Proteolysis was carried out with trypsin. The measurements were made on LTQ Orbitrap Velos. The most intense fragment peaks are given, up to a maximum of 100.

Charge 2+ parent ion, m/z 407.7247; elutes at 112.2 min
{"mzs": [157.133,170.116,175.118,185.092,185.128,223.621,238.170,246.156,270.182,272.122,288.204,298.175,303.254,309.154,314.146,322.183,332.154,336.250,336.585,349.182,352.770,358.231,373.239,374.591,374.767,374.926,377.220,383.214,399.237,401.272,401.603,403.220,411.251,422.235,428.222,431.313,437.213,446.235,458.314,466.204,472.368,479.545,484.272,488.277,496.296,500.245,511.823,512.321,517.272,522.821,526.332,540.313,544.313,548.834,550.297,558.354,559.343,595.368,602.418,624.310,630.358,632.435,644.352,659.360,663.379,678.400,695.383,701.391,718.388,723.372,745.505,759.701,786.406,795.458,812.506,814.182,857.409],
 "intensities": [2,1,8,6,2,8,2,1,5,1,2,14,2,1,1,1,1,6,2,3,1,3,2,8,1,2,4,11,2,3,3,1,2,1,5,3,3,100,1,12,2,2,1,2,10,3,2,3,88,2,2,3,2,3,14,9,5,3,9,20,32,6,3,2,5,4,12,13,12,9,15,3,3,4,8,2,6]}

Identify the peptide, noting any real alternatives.
(ac)-AALAPSSR
P(correct): 99%

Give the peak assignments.
m/z 175.12: y1
m/z 349.18: y3
m/z 446.24: y4
m/z 223.62: y4++
m/z 517.27: y5
m/z 630.36: y6
m/z 701.39: y7
m/z 185.09: b2
m/z 298.18: b3
m/z 332.15: y3-NH3
m/z 428.22: y4-H2O
m/z 500.25: y5-NH3
m/z 270.18: a3
m/z 157.13: int. AL-CO
m/z 185.13: int. AL
m/z 272.12: int. PSS